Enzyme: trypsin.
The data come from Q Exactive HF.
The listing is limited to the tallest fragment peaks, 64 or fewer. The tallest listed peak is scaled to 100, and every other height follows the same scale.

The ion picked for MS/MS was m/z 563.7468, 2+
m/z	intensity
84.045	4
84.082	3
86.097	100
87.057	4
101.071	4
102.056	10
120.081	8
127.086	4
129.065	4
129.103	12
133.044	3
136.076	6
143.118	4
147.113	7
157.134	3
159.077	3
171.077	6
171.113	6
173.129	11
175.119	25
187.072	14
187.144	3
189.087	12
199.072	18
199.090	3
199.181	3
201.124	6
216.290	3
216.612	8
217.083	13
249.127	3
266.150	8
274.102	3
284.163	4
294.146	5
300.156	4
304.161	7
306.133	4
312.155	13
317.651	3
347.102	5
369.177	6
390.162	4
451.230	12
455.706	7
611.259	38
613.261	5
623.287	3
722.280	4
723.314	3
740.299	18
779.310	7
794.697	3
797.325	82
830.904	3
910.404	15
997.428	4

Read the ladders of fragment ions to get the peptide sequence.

Since the precursor at m/z 563.7468 has charge 2+, its neutral mass is 1125.479 Da.

y series, read from the C-terminus, beginning at water plus a proton (19.018):
y1 175.119: +156.101 = R
y2 304.161: +129.042 = E
y3 451.230: +147.069 = F
y4 611.259: +160.029 = C(+57.02)
y5 740.299: +129.040 = E
y6 797.325: +57.026 = G
y7 910.404: +113.079 = L/I
y8 997.428: +87.024 = S
From the last y ion up to MH+: 129.06 = E

ESLGEC[Carbamidomethyl]FER, calculated mass 1125.476 Da, is the peptide that was matched. The mass differences alone cannot distinguish L from I.

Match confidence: 0.99
Assignments: imm. E-H2O at 84.045; imm. L/I at 86.097; a1 at 102.056; imm. F at 120.081; imm. C(cam) at 133.044; int. LG-CO at 143.118; int. GE-CO at 159.077; int. LG at 171.113; int. SL-CO at 173.129; y1 at 175.119; int. GE at 187.072; a2 at 189.087; b2-H2O at 199.072; int. SL at 201.124; b2 at 217.083; int. LGE at 300.156; y2 at 304.161; y4++ at 306.133; b3-H2O at 312.155; int. GEC[Carbamidomethyl] at 347.102; b4-H2O at 369.177; y6-H2O++ at 390.162; y3 at 451.230; y7++ at 455.706; y4 at 611.259; y5-H2O at 722.280; y5 at 740.299; y6-H2O at 779.310; y6 at 797.325; y7 at 910.404; y8 at 997.428